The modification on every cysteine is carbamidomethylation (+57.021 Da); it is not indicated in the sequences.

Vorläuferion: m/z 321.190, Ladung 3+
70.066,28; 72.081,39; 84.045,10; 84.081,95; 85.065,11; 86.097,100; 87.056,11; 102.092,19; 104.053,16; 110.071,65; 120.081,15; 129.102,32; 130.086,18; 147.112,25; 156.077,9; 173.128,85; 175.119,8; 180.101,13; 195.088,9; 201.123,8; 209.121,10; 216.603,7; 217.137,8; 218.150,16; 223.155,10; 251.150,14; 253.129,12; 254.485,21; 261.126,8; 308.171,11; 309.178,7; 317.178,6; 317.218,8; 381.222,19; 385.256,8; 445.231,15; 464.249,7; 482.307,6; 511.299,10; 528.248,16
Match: SLHLGHVAK, confident
Modifications: none | Molecular formula: C43H72N14O11 | Intensity explained: 72% | Bond coverage: 5 of 8 | Source protein: ATP-dependent DNA helicase DDX31 (DDX31, Q9H8H2) | Protein positions: 737-745 | Order taken from the database: S1-L2, H3-L4, G5-H6
Fragment assignments: 147.112: y1, 218.150: y2, 317.218: y3, 511.299: y5, 381.222: y7^2+, 254.485: y7^3+, 201.123: b2, 129.102: y1-18, 130.086: y1-17, 173.128: a2, 195.088: GH internal, 223.155: LH-28 internal, 251.150: LH internal, 308.171: HLG internal, 445.231: HLGH internal, 72.081: immonium V, 84.081: immonium K-17, 86.097: immonium L/I, 110.071: immonium H

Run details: The sample analysed here came from Homo sapiens. Sample conditions: method: label-free. Digestion was done with trypsin. Fragmented by HCD.